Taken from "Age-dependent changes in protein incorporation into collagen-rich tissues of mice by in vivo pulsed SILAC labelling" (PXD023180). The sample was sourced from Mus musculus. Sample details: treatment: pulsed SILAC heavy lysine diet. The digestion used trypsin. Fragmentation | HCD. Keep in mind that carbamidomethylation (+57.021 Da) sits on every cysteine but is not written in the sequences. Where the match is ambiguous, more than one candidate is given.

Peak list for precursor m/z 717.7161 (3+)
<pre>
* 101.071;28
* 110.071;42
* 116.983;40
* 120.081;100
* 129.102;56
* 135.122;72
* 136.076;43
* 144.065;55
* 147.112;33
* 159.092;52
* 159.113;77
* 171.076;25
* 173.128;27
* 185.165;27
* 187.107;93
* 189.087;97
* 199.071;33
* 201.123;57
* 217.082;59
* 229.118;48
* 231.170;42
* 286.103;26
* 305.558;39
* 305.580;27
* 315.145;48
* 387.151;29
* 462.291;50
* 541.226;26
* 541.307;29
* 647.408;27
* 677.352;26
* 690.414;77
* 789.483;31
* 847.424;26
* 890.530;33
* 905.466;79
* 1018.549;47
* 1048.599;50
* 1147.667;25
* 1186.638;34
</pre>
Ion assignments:
y1 147.112
y4 462.291
y6 690.414
y7 789.483
y8 890.530
y10 1048.599
y11 1147.667
y19++ 1018.549
b2 217.082
y1-H2O 129.102
b2-H2O 199.071
b3-H2O 286.103
b4-H2O 387.151
a2 189.087
Q immonium 101.071
W immonium 159.092
Best candidate: DTSTTAWQIVSATVAR(cit)TTIK (40%)
Observed mass: 2150.126 Da